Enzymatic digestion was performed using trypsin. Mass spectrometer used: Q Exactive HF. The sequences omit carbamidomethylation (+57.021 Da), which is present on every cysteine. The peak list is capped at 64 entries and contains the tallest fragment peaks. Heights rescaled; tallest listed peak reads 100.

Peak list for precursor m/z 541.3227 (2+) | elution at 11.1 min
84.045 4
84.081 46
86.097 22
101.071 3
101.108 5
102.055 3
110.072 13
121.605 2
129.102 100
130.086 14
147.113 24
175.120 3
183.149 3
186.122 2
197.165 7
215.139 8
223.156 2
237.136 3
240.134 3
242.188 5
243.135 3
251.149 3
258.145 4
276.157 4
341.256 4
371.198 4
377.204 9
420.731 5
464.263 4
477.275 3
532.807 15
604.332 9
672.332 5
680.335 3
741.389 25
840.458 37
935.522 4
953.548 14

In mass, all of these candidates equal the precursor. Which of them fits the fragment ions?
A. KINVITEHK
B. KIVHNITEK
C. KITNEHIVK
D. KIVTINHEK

B. b and y ions matched in the spectrum: 7 for A, 13 for B, 7 for C and 11 for D.

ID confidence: 99%
Identified fragments: {"84.045": "imm(E-18)", "84.081": "imm(K-17)", "86.097": "imm(L/I)", "101.108": "a1", "102.055": "imm(E)", "110.072": "imm(H)", "129.102": "y1-18", "130.086": "y1-17", "147.113": "y1", "215.139": "internal IT", "237.136": "y4-17^2", "242.188": "b2", "258.145": "y2-18", "276.157": "y2", "341.256": "b3", "371.198": "y6^2", "377.204": "y3", "420.731": "y7^2", "464.263": "internal IVHN", "477.275": "y8^2", "532.807": "prec-17^2", "604.332": "y5", "741.389": "y6", "840.458": "y7", "935.522": "b8", "953.548": "y8"}